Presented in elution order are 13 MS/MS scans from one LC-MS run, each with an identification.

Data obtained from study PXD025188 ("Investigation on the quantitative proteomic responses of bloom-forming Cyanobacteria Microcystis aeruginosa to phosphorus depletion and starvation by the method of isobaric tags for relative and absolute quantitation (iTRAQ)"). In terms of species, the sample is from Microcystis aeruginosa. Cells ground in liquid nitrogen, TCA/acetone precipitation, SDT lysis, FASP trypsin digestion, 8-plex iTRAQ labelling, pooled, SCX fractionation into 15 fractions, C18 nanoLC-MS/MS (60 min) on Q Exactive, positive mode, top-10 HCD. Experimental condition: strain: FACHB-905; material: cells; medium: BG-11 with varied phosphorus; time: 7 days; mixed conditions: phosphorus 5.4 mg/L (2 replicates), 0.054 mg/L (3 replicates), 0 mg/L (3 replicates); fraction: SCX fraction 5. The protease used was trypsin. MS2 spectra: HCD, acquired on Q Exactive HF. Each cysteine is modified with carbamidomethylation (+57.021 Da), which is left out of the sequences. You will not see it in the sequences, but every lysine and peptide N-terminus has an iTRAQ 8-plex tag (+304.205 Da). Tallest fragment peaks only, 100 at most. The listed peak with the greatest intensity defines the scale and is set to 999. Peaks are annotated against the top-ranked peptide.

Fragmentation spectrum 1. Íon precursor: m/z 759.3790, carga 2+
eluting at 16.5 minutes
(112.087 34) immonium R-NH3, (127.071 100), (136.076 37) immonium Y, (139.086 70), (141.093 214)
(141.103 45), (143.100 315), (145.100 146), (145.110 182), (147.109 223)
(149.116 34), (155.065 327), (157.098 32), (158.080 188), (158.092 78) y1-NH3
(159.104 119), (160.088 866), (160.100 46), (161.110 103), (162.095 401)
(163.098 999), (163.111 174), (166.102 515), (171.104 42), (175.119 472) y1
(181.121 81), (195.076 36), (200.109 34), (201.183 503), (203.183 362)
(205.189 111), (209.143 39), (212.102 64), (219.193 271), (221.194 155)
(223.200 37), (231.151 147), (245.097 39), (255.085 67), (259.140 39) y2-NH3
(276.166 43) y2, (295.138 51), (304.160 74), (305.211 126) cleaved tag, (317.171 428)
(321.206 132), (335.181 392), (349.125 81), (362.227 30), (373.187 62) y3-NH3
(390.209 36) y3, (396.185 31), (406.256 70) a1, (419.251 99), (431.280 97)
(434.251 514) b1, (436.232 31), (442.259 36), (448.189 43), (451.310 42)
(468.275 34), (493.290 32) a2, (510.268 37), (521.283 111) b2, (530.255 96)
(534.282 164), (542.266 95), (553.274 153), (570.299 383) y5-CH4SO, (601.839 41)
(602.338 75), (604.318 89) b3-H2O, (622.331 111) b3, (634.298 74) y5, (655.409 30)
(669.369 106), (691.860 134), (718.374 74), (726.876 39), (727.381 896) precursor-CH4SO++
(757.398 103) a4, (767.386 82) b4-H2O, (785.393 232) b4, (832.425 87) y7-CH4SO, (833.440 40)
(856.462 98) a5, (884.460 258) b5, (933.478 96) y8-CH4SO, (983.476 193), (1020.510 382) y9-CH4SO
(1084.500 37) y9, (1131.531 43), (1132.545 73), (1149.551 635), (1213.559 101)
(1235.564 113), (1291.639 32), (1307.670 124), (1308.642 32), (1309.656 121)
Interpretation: ESTYVPM(ox)NTR
Assignment confidence: 99%
Other candidates: none close
Formula: C57[13C]7H104N17[15N]O22S | Monoisotopic mass: 1516.7498 Da | Precursor mass error: -4.2 ppm | Explained intensity: 29% | Protein: Mannose-6-phosphate isomerase (MAE_36870, B0JNS9) | Residues: 82-91

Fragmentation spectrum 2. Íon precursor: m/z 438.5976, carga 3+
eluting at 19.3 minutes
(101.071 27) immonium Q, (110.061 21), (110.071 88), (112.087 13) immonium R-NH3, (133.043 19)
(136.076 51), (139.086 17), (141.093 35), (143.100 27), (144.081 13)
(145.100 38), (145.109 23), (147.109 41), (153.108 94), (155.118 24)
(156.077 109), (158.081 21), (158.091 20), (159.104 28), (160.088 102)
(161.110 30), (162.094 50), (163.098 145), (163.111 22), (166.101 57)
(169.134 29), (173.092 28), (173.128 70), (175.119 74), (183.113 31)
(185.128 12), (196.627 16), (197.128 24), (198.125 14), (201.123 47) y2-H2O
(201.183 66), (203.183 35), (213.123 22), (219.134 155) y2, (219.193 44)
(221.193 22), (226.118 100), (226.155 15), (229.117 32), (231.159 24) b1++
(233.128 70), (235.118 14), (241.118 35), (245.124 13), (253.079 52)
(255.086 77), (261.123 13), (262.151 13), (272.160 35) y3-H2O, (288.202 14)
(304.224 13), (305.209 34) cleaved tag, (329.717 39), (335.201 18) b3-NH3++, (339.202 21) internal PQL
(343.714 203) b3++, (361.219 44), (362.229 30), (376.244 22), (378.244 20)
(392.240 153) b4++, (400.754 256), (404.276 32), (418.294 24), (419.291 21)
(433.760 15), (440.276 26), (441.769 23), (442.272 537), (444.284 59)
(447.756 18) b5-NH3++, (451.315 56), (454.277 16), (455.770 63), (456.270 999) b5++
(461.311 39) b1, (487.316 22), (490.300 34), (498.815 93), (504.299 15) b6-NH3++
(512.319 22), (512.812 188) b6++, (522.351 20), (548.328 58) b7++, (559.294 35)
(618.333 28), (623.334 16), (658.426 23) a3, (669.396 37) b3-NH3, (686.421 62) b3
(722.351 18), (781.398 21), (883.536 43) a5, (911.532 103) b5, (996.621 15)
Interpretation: RPQPQLATV
Assignment confidence: 99%
Other candidates: none close
Formula: C51[13C]7H100N17[15N]O16 | Monoisotopic mass: 1312.7770 Da | Precursor mass error: -4.6 ppm | Explained intensity: 39% | Protein: Ribulose-phosphate 3-epimerase (rpe, B0JKD7) | Residues: 227-235

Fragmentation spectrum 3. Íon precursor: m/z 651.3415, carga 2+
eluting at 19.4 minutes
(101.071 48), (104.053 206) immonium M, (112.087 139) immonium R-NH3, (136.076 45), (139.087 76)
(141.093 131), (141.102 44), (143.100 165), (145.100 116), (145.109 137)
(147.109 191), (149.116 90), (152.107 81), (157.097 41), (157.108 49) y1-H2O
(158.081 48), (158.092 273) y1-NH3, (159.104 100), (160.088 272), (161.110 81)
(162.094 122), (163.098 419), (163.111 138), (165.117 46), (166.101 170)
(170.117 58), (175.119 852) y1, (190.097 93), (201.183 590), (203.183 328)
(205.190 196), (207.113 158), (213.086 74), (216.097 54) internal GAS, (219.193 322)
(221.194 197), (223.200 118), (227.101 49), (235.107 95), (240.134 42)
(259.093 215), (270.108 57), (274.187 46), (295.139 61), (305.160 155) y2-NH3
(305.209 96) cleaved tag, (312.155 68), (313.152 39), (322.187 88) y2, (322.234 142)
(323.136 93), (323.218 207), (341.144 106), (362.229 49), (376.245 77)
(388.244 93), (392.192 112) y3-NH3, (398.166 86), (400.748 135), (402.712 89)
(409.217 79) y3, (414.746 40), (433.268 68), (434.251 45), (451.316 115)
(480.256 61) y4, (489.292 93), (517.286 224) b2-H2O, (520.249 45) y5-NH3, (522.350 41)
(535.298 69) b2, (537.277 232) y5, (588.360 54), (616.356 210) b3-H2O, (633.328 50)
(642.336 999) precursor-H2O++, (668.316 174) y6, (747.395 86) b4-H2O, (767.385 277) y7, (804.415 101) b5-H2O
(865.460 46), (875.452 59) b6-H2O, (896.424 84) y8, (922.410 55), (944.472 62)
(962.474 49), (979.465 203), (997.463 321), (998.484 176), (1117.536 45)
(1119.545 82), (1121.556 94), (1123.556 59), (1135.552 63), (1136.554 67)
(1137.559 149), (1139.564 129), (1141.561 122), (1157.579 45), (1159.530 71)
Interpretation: TEVMGASFR
Assignment confidence: 99%
Other candidates: none close
Formula: C49[13C]7H92N15[15N]O17S | Monoisotopic mass: 1300.6752 Da | Precursor mass error: -5.2 ppm | Explained intensity: 35% | Protein: Transaldolase (tal, B0JSK1) | Residues: 223-231

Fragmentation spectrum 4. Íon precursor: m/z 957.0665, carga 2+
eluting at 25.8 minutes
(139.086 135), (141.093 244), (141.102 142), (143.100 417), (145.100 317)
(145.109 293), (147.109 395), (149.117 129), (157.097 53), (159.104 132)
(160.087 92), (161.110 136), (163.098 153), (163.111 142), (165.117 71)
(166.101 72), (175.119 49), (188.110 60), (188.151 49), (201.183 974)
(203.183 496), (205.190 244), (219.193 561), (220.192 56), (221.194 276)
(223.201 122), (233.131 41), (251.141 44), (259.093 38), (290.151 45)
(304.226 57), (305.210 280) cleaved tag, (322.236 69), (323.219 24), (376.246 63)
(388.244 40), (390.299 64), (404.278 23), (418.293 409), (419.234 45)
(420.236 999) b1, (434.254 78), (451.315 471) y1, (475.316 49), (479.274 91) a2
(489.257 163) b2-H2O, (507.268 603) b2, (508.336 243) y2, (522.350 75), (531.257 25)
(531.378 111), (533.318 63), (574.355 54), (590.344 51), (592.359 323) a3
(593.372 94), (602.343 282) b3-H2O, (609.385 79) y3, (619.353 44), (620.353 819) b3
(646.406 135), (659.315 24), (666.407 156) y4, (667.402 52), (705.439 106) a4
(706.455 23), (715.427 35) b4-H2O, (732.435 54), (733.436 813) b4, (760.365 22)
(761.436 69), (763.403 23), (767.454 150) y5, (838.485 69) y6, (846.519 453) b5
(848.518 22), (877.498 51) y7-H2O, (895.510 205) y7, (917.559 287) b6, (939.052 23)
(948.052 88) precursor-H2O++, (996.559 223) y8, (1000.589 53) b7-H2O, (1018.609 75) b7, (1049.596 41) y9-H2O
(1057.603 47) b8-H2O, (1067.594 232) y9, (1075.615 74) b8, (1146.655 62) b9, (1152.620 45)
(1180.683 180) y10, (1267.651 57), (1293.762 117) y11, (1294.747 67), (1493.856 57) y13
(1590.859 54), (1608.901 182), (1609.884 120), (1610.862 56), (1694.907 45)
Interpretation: DSIILATGATGTGK
Assignment confidence: 90%
Other candidates: none close
Formula: C69[13C]14H145N21[15N]2O27 | Monoisotopic mass: 1912.1091 Da | Precursor mass error: +4.9 ppm | Explained intensity: 48% | Protein: Circadian clock oscillator protein KaiC (kaiC, B0JLH3) | Residues: 282-295

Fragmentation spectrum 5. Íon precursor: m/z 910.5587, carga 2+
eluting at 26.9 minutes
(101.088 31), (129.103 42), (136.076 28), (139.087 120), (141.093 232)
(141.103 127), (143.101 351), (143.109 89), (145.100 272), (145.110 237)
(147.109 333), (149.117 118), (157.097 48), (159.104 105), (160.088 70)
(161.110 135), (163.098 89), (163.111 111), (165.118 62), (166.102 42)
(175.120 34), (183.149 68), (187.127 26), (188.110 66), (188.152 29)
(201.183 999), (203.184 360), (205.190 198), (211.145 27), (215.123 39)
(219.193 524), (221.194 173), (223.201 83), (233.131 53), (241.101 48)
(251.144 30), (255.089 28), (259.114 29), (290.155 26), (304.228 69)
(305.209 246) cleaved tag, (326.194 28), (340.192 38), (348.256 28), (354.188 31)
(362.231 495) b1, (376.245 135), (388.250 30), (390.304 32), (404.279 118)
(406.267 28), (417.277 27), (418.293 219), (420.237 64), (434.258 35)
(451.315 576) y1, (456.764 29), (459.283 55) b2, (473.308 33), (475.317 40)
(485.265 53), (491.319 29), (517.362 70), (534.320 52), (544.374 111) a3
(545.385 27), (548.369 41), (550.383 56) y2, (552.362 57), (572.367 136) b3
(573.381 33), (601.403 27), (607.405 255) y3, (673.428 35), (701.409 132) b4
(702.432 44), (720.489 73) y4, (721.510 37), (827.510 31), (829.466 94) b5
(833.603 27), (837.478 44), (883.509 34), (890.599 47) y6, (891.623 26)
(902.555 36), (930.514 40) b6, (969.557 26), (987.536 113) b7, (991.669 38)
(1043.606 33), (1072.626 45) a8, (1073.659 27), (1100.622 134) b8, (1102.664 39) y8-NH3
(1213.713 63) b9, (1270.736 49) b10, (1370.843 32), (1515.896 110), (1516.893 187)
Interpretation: GPIEQTGLIGVK
Assignment confidence: 99%
Other candidates: none close
Formula: C68[13C]14H142N20[15N]2O23 | Monoisotopic mass: 1819.1029 Da | Precursor mass error: -0.0 ppm | Explained intensity: 27% | Protein: Allophycocyanin-B (apcD, B0JUJ7) | Residues: 102-113

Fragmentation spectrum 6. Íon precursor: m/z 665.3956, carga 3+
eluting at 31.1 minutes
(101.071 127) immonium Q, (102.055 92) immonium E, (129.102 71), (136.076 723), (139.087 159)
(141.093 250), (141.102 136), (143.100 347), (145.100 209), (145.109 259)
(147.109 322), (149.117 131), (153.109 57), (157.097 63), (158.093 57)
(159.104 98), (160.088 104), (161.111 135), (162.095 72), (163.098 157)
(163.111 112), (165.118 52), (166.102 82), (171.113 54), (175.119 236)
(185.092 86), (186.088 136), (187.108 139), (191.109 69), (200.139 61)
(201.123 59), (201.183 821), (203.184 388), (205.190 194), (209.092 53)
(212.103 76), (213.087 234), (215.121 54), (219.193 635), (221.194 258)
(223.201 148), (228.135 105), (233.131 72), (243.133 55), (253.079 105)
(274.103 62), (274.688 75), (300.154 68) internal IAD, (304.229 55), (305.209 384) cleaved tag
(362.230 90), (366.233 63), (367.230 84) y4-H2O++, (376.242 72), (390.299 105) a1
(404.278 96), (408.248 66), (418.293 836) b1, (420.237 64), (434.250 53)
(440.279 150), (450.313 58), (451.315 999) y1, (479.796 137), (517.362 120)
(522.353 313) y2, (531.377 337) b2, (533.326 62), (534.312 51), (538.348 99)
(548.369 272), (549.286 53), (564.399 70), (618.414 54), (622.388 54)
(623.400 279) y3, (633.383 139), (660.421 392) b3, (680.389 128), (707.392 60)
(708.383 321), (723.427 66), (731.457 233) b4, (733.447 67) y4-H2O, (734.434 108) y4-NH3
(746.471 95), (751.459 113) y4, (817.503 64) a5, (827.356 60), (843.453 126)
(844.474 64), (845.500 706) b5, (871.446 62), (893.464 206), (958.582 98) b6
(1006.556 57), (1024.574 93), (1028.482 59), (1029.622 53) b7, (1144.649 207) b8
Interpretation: ILEANIADVQTAK
Assignment confidence: 99%
Other candidates: none close
Formula: C74[13C]14H152N22[15N]2O27 | Monoisotopic mass: 1993.1669 Da | Precursor mass error: -1.0 ppm | Explained intensity: 34% | Protein: Gamma-glutamyl phosphate reductase (proA, B0JWW5) | Residues: 48-60

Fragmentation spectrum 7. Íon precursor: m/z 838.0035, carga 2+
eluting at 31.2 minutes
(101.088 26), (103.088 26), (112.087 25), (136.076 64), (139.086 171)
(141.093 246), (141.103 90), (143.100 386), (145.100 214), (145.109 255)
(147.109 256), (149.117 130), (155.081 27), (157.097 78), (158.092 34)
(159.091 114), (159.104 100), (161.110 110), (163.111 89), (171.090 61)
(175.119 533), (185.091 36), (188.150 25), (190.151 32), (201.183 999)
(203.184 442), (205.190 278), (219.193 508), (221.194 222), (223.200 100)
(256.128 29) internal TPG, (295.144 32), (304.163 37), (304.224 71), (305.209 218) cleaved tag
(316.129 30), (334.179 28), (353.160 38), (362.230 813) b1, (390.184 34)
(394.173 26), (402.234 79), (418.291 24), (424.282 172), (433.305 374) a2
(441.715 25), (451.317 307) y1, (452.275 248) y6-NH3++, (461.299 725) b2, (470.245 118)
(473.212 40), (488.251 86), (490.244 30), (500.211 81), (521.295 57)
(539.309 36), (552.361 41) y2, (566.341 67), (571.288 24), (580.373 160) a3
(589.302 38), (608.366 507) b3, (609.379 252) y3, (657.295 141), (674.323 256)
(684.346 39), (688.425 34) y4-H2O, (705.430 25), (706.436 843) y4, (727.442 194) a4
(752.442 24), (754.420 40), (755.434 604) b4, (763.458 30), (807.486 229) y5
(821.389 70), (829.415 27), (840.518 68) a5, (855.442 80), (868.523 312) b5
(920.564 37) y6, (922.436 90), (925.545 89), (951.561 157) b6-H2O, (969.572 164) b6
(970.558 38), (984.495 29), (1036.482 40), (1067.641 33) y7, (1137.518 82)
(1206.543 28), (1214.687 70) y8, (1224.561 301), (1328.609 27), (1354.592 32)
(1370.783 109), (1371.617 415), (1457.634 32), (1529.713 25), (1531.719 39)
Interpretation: GVFFITPGTK
Assignment confidence: 99%
Other candidates: none close
Formula: C66[13C]14H127N17[15N]2O19 | Monoisotopic mass: 1673.9966 Da | Precursor mass error: -2.5 ppm | Explained intensity: 42% | Protein: Large ribosomal subunit assembly factor BipA (bipA, B0JH29) | Residues: 507-516

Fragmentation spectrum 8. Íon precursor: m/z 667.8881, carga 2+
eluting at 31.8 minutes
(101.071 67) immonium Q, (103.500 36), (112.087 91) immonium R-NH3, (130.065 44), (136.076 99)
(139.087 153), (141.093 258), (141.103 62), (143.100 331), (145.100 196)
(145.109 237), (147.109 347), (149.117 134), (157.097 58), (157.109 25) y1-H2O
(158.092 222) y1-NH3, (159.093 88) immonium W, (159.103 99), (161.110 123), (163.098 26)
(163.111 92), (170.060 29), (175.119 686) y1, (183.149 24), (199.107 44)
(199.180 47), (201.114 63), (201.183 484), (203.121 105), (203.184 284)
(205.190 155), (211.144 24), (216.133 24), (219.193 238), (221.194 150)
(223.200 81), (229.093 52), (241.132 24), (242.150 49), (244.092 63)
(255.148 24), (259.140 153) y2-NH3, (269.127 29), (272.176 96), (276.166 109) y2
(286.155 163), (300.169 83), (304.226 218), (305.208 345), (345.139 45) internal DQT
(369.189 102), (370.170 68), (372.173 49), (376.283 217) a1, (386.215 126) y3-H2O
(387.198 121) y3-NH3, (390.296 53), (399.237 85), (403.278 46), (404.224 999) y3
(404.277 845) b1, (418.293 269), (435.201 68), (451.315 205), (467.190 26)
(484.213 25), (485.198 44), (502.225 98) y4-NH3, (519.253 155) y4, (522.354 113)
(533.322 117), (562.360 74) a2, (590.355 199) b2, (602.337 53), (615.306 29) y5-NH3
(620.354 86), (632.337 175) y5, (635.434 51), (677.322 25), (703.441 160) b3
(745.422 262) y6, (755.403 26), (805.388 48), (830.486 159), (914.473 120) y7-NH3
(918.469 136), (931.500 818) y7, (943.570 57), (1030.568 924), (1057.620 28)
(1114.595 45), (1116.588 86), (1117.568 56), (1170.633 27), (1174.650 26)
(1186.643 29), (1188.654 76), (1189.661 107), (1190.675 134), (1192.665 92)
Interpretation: VWLIDQTR
Assignment confidence: 99%
Other candidates: none close
Formula: C54[13C]7H99N16[15N]O16 | Monoisotopic mass: 1333.7661 Da | Precursor mass error: -3.3 ppm | Explained intensity: 40% | Protein: Methylthioribose-1-phosphate isomerase (mtnA, B0JPT8) | Residues: 21-28

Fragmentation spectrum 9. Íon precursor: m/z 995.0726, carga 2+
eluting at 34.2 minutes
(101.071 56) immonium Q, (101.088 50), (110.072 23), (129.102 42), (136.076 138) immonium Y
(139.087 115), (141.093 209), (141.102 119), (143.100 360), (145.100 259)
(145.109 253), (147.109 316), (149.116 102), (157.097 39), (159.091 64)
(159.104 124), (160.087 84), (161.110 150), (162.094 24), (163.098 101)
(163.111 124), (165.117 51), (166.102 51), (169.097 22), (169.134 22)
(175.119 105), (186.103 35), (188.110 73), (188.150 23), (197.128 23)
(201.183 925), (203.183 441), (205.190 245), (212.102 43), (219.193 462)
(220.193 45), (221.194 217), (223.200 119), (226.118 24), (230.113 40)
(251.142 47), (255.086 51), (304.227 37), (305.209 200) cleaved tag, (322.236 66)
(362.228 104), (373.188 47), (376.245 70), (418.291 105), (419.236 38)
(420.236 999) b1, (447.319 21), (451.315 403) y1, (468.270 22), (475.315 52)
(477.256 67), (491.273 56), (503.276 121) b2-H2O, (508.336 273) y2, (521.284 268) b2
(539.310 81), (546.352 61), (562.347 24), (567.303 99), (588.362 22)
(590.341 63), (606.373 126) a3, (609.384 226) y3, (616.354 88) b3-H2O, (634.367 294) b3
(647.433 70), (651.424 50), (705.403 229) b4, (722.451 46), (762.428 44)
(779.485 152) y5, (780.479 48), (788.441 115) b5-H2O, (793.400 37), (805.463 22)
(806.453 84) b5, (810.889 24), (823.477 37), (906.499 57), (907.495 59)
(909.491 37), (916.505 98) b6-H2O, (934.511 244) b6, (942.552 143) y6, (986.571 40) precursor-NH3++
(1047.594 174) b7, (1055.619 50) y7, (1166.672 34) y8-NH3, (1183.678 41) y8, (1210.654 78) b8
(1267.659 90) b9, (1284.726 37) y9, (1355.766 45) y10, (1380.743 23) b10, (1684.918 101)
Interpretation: DTIATQLYGITGK
Assignment confidence: 99%
Other candidates: none close
Formula: C75[13C]14H149N21[15N]2O27 | Monoisotopic mass: 1988.1404 Da | Precursor mass error: -4.9 ppm | Explained intensity: 40% | Protein: Extracellular solute-binding protein (MAE_25130, B0JHI3) | Residues: 341-353

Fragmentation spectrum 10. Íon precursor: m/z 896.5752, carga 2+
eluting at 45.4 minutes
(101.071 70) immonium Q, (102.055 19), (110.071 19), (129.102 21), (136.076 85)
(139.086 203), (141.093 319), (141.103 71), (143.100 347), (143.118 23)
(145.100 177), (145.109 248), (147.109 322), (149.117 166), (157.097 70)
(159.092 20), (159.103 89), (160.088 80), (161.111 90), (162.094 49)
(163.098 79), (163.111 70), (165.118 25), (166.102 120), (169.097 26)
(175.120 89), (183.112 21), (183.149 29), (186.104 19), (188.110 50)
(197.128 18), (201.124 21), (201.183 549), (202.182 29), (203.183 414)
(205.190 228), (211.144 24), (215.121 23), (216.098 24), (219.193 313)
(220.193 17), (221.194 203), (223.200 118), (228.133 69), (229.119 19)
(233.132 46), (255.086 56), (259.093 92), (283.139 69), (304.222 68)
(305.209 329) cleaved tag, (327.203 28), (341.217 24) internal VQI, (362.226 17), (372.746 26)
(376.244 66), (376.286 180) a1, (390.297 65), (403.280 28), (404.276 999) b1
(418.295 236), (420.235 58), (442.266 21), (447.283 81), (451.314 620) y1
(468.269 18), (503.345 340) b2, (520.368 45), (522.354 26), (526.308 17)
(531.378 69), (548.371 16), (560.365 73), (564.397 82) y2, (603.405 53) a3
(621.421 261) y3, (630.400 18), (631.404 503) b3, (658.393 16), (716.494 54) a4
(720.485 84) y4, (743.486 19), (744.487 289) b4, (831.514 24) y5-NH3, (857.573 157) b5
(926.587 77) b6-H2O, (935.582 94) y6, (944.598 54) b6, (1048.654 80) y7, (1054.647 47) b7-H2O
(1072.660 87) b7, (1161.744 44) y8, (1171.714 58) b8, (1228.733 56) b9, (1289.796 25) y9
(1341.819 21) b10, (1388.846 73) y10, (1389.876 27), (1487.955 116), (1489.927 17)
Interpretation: VVQILSQVGIK
Assignment confidence: 99%
Other candidates: none close
Formula: C68[13C]14H146N20[15N]2O21 | Monoisotopic mass: 1791.1443 Da | Precursor mass error: -4.7 ppm | Explained intensity: 43% | Protein: HMA domain-containing protein (MAE_34760, B0JML3) | Residues: 47-57

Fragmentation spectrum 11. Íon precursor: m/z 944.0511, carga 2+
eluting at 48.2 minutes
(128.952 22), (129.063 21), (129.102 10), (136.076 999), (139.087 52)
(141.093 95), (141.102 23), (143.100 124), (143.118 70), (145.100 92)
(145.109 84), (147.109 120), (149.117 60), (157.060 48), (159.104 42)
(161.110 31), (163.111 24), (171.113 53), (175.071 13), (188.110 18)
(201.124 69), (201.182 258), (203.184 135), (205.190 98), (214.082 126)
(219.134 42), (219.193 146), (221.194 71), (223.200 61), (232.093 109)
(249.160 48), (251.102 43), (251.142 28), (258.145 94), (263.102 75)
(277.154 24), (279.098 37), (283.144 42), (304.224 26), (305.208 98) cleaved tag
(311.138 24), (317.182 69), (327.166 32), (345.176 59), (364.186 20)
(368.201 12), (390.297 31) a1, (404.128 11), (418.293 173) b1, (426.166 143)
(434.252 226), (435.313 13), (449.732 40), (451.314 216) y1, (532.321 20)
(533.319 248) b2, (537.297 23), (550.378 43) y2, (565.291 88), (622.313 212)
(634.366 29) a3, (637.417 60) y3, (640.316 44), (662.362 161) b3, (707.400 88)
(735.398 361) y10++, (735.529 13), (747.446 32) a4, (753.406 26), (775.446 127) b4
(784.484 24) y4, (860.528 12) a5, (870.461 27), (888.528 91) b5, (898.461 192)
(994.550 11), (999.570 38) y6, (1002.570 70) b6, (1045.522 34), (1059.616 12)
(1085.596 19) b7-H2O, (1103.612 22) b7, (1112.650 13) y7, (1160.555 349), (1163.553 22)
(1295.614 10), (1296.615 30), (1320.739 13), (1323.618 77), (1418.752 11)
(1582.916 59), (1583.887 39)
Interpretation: LDELLNTFSVK
Assignment confidence: 99%
Other candidates: none close
Formula: C72[13C]14H143N19[15N]2O25 | Monoisotopic mass: 1886.0974 Da | Precursor mass error: -5.2 ppm | Explained intensity: 25% | Protein: Dynamin N-terminal domain-containing protein (MAE_23950, B0JH65) | Residues: 532-542

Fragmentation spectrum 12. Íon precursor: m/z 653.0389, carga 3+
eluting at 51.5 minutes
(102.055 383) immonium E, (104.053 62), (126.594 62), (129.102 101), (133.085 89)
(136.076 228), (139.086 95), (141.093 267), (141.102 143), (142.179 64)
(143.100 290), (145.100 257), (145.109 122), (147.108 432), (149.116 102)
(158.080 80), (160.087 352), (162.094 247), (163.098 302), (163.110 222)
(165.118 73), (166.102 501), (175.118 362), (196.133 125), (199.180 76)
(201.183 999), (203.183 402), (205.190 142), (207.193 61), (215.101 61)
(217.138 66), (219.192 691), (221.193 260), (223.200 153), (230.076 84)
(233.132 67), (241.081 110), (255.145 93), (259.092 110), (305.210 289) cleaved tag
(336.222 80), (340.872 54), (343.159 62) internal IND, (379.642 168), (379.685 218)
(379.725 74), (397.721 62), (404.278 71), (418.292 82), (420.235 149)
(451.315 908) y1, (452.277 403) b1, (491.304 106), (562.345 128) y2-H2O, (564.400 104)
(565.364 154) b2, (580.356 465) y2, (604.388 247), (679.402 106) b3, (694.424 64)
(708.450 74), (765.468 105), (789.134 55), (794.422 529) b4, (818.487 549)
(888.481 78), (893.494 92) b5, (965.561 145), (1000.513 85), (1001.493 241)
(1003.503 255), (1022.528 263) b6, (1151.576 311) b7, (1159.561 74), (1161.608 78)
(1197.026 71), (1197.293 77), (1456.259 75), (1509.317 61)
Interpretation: FINDVEELLEK
Assignment confidence: 99%
Other candidates: none close
Formula: C75[13C]14H145N19[15N]2O27 | Monoisotopic mass: 1956.1029 Da | Precursor mass error: -4.1 ppm | Explained intensity: 26% | Protein: Radical SAM core domain-containing protein (MAE_11090, B0JSN7) | Residues: 302-312

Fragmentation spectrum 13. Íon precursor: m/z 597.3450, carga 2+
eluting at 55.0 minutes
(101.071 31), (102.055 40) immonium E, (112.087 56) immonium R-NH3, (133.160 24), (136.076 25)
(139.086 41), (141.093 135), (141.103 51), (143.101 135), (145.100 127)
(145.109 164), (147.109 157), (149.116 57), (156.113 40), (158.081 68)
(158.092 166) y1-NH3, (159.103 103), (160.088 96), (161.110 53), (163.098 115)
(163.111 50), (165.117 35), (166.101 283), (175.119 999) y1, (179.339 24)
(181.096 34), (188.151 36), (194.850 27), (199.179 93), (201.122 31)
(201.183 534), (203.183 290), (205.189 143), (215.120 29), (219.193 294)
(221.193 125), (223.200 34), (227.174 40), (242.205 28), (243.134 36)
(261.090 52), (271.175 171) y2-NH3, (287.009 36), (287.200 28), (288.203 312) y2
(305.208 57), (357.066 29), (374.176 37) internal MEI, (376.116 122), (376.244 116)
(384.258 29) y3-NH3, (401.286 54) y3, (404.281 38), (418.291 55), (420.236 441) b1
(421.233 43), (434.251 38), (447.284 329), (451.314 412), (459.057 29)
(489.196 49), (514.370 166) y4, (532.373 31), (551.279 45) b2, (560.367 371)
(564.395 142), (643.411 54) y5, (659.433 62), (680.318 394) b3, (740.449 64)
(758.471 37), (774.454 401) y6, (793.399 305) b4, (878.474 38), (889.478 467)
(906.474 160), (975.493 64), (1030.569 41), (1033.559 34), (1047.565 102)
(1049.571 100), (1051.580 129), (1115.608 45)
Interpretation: DMEIILR
Assignment confidence: 99%
Other candidates: none close
Formula: C45[13C]7H92N13[15N]O15S | Monoisotopic mass: 1192.6792 Da | Precursor mass error: -3.2 ppm | Explained intensity: 35% | Protein: Phycocyanin beta subunit (cpcB1, B0JHB5) | Residues: 85-91